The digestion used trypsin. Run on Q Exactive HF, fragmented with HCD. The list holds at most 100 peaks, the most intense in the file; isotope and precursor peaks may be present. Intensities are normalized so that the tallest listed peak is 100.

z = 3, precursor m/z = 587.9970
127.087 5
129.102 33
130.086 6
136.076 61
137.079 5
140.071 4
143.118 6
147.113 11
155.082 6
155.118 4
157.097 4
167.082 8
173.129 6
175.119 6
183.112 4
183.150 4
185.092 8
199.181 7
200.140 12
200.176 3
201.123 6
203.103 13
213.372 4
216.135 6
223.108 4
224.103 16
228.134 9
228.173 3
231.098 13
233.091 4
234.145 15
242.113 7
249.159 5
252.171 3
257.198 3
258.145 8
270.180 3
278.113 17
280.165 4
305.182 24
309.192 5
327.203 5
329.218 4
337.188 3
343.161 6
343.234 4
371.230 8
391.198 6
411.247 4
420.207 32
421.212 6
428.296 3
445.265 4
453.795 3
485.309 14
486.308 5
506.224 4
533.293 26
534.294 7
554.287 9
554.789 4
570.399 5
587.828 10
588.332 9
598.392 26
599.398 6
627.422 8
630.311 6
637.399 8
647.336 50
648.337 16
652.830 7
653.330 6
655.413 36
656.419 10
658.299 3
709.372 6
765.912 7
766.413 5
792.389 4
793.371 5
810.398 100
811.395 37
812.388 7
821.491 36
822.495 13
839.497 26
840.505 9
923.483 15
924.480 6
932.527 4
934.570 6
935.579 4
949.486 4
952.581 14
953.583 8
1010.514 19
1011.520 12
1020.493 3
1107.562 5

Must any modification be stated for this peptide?
No modifications to list.

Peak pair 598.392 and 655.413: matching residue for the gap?
For a gap of 57.021, the match is glycine (G), with residue mass 57.021.

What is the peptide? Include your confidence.
KVTVGLGPSIYNIDASK
Match probability: 0.85
Lower-ranked matches: KVTVGLGPSIYNLDASK (prob. 0.15)
Leucine and isoleucine cannot be told apart here.

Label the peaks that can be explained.
internal GP-CO: 127.087
y1-H2O: 129.102
y1-NH3: 130.086
immonium Y: 136.076
immonium Y M+1: 137.079
y1: 147.113
internal GP: 155.082
internal VG: 157.097
internal PS-H2O: 167.082
internal VT-CO: 173.129
internal VT-H2O: 183.112
internal PS: 185.092
internal NI-CO: 200.140
a2: 200.176
internal VT: 201.123
y2-H2O: 216.135
internal GPS-H2O: 224.103
internal NI: 228.134
b2: 228.173
y2: 234.145
internal GPS: 242.113
y5-H2O++: 258.145
internal VGL: 270.180
internal YN: 278.113
y3: 305.182
internal VGLG: 327.203
b3: 329.218
internal NID: 343.161
internal TVGL: 371.230
internal IYN: 391.198
b9-H2O++: 411.247
y4: 420.207
y4 M+1: 421.212
b5: 485.309
b5 M+1: 486.308
internal YNID: 506.224
y5: 533.293
y5 M+1: 534.294
y10++: 554.287
y10++ M+1: 554.789
a6: 570.399
b6: 598.392
b6 M+1: 599.398
a7: 627.422
y6-NH3: 630.311
b7-H2O: 637.399
y6: 647.336
y6 M+1: 648.337
b7: 655.413
b7 M+1: 656.419
y7-H2O: 792.389
y7-NH3: 793.371
y7: 810.398
y7 M+1: 811.395
b9-H2O: 821.491
b9-H2O M+1: 822.495
b9: 839.497
b9 M+1: 840.505
y8: 923.483
y8 M+1: 924.480
b10-H2O: 934.570
b10-H2O M+1: 935.579
b10: 952.581
b10 M+1: 953.583
y9: 1010.514
y9 M+1: 1011.520
y10: 1107.562

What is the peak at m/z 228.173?
The signal at m/z 228.173 corresponds to b2, namely the first 2 residues (KV), charge 1+.

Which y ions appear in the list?
y1, y2, y3, y4, y5, y6, y7, y8, y9 and y10.